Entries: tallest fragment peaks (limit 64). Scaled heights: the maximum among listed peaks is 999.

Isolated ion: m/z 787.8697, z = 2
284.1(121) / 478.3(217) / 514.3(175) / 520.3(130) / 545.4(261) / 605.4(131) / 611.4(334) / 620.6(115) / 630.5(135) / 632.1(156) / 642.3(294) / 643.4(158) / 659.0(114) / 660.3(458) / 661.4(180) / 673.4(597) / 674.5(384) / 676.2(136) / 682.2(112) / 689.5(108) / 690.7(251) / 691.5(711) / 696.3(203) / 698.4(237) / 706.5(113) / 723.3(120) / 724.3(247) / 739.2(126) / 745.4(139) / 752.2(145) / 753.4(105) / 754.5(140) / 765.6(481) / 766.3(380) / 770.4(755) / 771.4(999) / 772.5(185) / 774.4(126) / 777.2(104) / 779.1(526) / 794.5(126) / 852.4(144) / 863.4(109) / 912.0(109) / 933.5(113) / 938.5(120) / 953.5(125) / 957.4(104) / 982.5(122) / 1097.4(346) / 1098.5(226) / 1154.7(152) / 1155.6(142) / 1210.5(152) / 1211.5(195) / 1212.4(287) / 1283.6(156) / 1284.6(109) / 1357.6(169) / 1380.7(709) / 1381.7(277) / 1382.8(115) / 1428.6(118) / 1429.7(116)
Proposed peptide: [Carbamidomethyl]-HPESNTAGMDIFAK, likely; H[Carbamidomethyl]PESNTAGMDIFAK, long shot
Measured neutral mass: 1573.725 Da
Assignments, taking the likeliest candidate:
284.1(121) [?] / 478.3(217) [y4] / 514.3(175) [?] / 520.3(130) [?] / 545.4(261) [?] / 605.4(131) [b5-NH3] / 611.4(334) [?] / 620.6(115) [?] / 630.5(135) [?] / 632.1(156) [?] / 642.3(294) [y12^2] / 643.4(158) [?] / 659.0(114) [?] / 660.3(458) [?] / 661.4(180) [?] / 673.4(597) [?] / 674.5(384) [?] / 676.2(136) [?] / 682.2(112) [?] / 689.5(108) [?] / 690.7(251) [?] / 691.5(711) [?] / 696.3(203) [?] / 698.4(237) [?] / 706.5(113) [?] / 723.3(120) [b6] / 724.3(247) [y6] / 739.2(126) [?] / 745.4(139) [?] / 752.2(145) [?] / 753.4(105) [?] / 754.5(140) [?] / 765.6(481) [?] / 766.3(380) [?] / 770.4(755) [?] / 771.4(999) [?] / 772.5(185) [?] / 774.4(126) [?] / 777.2(104) [?] / 779.1(526) [precursor-H2O^2] / 794.5(126) [b7] / 852.4(144) [y8] / 863.4(109) [?] / 912.0(109) [?] / 933.5(113) [?] / 938.5(120) [?] / 953.5(125) [y9] / 957.4(104) [?] / 982.5(122) [b9] / 1097.4(346) [b10] / 1098.5(226) [b10 13C] / 1154.7(152) [y11] / 1155.6(142) [?] / 1210.5(152) [b11] / 1211.5(195) [?] / 1212.4(287) [?] / 1283.6(156) [y12] / 1284.6(109) [y12 13C] / 1357.6(169) [b12] / 1380.7(709) [y13] / 1381.7(277) [y13 13C] / 1382.8(115) [?] / 1428.6(118) [b13] / 1429.7(116) [b13 13C]

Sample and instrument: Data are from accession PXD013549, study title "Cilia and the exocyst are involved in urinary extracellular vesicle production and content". This sample is of Canis lupus familiaris origin. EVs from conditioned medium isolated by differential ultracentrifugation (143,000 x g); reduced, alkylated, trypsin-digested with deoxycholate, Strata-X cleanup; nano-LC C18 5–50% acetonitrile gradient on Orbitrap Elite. Experimental condition: strain: MDCK; material: extracellular vesicles from conditioned medium; medium: MEM with 5% exosome-depleted FBS; extract: ultracentrifugation pellet, tryptic digest. The protease here was trypsin. Instrument: LTQ Orbitrap Elite. Fragments were measured at unit resolution, so match them within 0.5 m/z.